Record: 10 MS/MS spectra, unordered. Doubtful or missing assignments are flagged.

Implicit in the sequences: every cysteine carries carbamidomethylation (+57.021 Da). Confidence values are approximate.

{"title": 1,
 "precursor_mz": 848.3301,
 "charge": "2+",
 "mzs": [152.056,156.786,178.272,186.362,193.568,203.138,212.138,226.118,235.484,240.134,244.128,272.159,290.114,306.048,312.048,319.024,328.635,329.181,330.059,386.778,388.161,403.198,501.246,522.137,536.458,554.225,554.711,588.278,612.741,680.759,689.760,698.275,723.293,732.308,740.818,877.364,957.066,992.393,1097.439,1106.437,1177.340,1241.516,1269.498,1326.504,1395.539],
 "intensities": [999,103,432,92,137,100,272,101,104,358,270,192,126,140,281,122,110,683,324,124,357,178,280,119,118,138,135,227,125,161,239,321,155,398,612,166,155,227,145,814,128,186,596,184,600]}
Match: YSHLSSSDDNYGS[+79.9663]LA - almost certain
Ions assigned: 203.138 [y2], 272.159 [y3-98], 329.181 [y4-98], 388.161 [b3], 501.246 [b4], 588.278 [b5], 698.275 [b13-98^2], 877.364 [b8], 992.393 [b9], 1097.439 [y11-98], 1106.437 [b10], 1241.516 [a11], 1269.498 [b11], 1326.504 [b12], 1395.539 [b13-98]

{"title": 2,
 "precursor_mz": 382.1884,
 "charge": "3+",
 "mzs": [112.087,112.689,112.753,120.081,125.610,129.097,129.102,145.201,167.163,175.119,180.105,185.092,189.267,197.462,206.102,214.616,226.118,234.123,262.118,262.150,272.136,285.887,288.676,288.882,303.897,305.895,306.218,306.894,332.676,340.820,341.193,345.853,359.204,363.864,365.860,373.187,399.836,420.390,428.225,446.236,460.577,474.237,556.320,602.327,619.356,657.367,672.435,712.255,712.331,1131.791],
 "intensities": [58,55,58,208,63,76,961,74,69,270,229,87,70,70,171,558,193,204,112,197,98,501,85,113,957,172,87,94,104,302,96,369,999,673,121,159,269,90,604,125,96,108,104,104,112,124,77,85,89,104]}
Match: KNFTKS[+79.9663]PSR - almost certain
Ions assigned: 112.087 [R-17 immonium], 120.081 [F immonium], 175.119 [y1], 180.105 [y3^2], 214.616 [y4-98^2], 226.118 [b2-17], 262.150 [y2], 341.193 [y3-18], 359.204 [y3], 373.187 [b3-17], 428.225 [y4-98], 474.237 [b4-17], 556.320 [y5-98], 602.327 [b5-17], 619.356 [b5], 657.367 [y6-98]

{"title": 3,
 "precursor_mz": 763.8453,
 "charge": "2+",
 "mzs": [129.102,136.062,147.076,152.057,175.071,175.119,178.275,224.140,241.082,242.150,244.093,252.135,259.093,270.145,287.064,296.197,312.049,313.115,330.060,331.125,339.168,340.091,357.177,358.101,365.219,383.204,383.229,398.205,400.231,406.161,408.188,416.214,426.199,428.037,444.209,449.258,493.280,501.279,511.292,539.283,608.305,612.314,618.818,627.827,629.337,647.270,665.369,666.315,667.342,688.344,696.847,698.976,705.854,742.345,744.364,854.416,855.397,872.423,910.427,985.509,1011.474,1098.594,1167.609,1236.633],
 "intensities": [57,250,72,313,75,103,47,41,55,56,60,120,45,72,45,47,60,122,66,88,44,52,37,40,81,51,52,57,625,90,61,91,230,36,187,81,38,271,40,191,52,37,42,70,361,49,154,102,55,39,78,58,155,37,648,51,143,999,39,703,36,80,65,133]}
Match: SSSS[+79.9663]LLQDQTPQR - highly likely; else SSS[+79.9663]SLLQDQTPQR - less likely
The site of the modification is ambiguous.
Ions assigned for the first candidate: 147.076 [a2], 175.071 [b2], 175.119 [y1], 242.150 [internal LQ], 244.093 [b3-18], 331.125 [b4-98], 357.177 [internal LQD], 383.204 [y3-17], 400.231 [y3], 444.209 [b5-98], 501.279 [y4], 612.314 [y5-17], 627.827 [y11-98^2], 629.337 [y5], 744.364 [y6], 854.416 [y7-18], 855.397 [y7-17], 872.423 [y7], 985.509 [y8], 1098.594 [y9], 1167.609 [y10-98]

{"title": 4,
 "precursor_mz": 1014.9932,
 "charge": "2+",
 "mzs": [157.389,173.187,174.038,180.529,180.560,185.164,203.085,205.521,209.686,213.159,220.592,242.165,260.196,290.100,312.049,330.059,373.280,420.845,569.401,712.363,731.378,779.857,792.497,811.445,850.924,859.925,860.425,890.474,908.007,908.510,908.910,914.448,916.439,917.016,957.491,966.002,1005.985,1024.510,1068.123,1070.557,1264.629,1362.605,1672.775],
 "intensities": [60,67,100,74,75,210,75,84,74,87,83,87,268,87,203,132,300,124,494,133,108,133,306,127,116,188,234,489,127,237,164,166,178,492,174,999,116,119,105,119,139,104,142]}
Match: no reliable match

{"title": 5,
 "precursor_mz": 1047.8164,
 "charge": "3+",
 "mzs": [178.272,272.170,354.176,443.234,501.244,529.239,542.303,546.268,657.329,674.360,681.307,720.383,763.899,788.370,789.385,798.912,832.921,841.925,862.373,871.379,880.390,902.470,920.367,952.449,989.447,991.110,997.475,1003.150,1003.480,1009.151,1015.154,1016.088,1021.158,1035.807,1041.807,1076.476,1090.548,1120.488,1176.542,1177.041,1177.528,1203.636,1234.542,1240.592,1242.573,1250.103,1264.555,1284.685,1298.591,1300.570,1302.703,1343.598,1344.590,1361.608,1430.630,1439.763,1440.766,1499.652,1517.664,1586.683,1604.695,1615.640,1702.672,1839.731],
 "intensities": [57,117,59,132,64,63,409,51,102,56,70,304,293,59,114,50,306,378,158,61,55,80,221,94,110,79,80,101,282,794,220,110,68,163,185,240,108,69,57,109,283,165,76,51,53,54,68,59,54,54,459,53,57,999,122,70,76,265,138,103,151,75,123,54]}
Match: GIGGNFKDLSTLVHSSS[+79.9663]PSTSSNMDVGNPR - almost certain
Ions assigned: 272.170 [y2], 443.234 [y4], 529.239 [b6-17], 542.303 [y5], 546.268 [b6], 657.329 [y6], 674.360 [b7], 681.307 [y13^2], 720.383 [b14^2], 763.899 [b15^2], 788.370 [y7], 789.385 [b8], 841.925 [b17-98^2], 871.379 [y17-98^2], 902.470 [b9], 920.367 [y17^2], 989.447 [y9], 991.110 [y28^3], 1015.154 [p-98^3], 1041.807 [p-18^3], 1076.476 [y10], 1090.548 [b11], 1177.528 [y11], 1203.636 [b12], 1234.542 [y23^2], 1264.555 [y12], 1284.685 [b13-18], 1298.591 [y24^2], 1300.570 [b25^2], 1302.703 [b13], 1343.598 [y13-18], 1344.590 [y13-17], 1361.608 [y13], 1430.630 [y14-98], 1439.763 [b14], 1440.766 [b14 13C], 1517.664 [y15-98], 1604.695 [y16-98], 1615.640 [y15], 1702.672 [y16], 1839.731 [y17]

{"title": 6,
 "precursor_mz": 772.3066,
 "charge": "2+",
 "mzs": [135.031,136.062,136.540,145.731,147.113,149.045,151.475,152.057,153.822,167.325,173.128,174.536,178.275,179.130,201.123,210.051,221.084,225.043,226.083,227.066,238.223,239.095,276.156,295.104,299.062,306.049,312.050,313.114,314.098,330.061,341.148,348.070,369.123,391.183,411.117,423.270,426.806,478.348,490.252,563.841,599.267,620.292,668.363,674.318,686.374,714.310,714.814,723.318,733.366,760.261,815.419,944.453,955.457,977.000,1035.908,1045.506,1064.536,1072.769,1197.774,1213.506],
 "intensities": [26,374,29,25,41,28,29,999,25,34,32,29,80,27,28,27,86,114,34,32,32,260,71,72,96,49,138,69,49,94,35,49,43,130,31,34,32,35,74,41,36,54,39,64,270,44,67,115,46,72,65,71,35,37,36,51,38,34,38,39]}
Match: DSES[+79.9663]TEEPVVDEK - about even; else DS[+79.9663]ESTEEPVVDEK - about even
The site of the modification is ambiguous.
Ions assigned for the first candidate: 147.113 [y1], 276.156 [y2], 314.098 [b3-18], 391.183 [y3], 490.252 [y4], 668.363 [y6-18], 686.374 [y6], 723.318 [p-98^2], 760.261 [b7-98], 815.419 [y7], 944.453 [y8], 1045.506 [y9]

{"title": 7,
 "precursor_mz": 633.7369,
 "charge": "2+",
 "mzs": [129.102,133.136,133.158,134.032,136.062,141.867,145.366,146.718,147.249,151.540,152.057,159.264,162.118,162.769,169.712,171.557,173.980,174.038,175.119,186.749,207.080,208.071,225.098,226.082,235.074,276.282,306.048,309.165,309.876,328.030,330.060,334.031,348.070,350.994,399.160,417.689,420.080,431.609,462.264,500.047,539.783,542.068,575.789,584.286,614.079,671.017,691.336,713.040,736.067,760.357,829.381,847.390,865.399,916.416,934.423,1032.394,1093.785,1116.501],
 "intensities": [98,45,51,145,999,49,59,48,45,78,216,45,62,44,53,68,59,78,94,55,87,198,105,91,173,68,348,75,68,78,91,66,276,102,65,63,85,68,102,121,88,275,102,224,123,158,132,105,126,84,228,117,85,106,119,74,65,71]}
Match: unidentified

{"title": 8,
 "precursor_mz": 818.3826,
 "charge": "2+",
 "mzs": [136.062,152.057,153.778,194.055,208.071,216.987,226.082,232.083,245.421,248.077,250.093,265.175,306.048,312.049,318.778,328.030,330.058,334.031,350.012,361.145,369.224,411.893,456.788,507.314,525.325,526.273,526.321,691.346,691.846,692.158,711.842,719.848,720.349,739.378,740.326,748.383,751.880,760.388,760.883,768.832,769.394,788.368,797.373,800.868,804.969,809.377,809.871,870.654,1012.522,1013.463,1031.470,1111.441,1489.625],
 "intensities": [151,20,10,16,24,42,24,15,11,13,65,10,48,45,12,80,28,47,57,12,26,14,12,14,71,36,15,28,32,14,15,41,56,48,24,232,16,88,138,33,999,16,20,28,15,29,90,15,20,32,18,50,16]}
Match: none found

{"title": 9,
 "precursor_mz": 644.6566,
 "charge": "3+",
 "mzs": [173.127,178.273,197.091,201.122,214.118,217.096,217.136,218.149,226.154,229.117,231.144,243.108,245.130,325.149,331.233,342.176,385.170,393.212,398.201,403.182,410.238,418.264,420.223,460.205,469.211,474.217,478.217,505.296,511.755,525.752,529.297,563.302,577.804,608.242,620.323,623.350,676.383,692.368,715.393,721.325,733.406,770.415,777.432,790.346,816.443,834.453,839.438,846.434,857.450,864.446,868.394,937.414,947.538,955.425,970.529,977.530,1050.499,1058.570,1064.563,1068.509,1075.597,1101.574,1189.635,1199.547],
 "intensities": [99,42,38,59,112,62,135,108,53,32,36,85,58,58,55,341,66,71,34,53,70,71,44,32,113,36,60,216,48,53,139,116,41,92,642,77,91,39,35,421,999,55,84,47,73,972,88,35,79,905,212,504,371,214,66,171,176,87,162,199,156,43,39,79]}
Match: KPSGT[+79.9663]GLFSLMIDSSIAK - more likely than not; else KPS[+79.9663]GTGLFSLMIDSSIAK - less likely
The site of the modification is ambiguous.
Ions assigned for the first candidate: 201.122 [y2-17], 217.136 [internal LM-28], 218.149 [y2], 226.154 [b2], 229.117 [internal ID], 245.130 [internal LM], 331.233 [y3], 403.182 [internal IDSS], 418.264 [y4], 469.211 [b9-18^2], 478.217 [b9^2], 505.296 [y5], 525.752 [b10-18^2], 608.242 [b6], 620.323 [y6], 623.350 [b7-98], 715.393 [y7-18], 721.325 [b7], 733.406 [y7], 770.415 [b8-98], 846.434 [y8-18], 857.450 [b9-98], 864.446 [y8], 868.394 [b8], 937.414 [b9-18], 955.425 [b9], 970.529 [b10-98], 977.530 [y9], 1050.499 [b10-18], 1064.563 [y10], 1068.509 [b10], 1101.574 [b11-98], 1199.547 [b11]

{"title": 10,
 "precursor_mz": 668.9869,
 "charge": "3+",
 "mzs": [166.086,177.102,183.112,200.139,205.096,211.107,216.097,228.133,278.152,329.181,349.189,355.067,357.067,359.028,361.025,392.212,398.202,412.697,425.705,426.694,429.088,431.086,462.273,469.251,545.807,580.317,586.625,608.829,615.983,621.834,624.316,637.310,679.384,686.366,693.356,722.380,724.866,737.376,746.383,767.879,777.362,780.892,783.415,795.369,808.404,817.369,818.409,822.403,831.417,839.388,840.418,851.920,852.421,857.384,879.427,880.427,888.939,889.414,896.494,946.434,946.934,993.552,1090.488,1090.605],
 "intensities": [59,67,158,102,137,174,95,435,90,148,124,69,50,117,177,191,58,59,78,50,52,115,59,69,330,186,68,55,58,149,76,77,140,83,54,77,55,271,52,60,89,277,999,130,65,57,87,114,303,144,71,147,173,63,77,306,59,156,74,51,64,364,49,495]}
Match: LNTSGSSTS[+79.9663]PPLPSHLAMK - highly likely; else LNTSGSS[+79.9663]TSPPLPSHLAMK - less likely
The site of the modification is ambiguous.
Ions assigned for the first candidate: 200.139 [a2], 211.107 [b2-17], 216.097 [internal NT], 228.133 [b2], 278.152 [y2], 329.181 [b3], 349.189 [y3], 392.212 [y7^2], 398.202 [b4-18], 462.273 [y4], 545.807 [y10^2], 580.317 [y11-98^2], 637.310 [internal PSHLAM], 686.366 [y6], 746.383 [y15-98^2], 783.415 [y7], 795.369 [y15^2], 817.369 [b9-98], 840.418 [y17-98^2], 889.414 [y17^2], 896.494 [y8], 946.434 [y18^2], 946.934 [y18^2 13C], 993.552 [y9], 1090.605 [y10]

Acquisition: The study covers Saccharomyces cerevisiae and Homo sapiens. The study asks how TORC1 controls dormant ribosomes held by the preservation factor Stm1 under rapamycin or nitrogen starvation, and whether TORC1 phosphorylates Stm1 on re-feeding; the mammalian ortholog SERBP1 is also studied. Instrument used: Orbitrap Fusion Lumos.